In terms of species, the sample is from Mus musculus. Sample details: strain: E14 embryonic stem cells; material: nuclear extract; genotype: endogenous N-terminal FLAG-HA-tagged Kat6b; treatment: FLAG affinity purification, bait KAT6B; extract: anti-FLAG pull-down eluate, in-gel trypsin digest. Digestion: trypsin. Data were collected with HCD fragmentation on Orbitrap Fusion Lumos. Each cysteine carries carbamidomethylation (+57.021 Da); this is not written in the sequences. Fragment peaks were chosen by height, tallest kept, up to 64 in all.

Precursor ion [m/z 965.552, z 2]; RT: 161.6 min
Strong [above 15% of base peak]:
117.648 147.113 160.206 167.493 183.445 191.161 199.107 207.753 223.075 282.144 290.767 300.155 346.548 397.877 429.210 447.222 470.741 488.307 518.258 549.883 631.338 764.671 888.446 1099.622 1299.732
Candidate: [+26.0157]-TATFAISILQQIELDLK, 90%
PTMs: an acetaldehyde adduct on the N-terminus
Cleavages seen: 8 of 16
Source protein: Eukaryotic initiation factor 4A-I (Eif4a1, P60843)
Protein positions: 83-99
Observed mass: 1929.089 Da
Order taken from the database: T1-A2, S7-I8, L9-E13, L14-L16
Explained peaks:
- 147.113: y1
- 199.107: b2
- 282.144: b3-H2O
- 300.155: b3
- 429.210: b4-H2O
- 447.222: b4
- 488.307: y4
- 518.258: b5
- 631.338: b6
- 1099.622: y9
- 1299.732: y11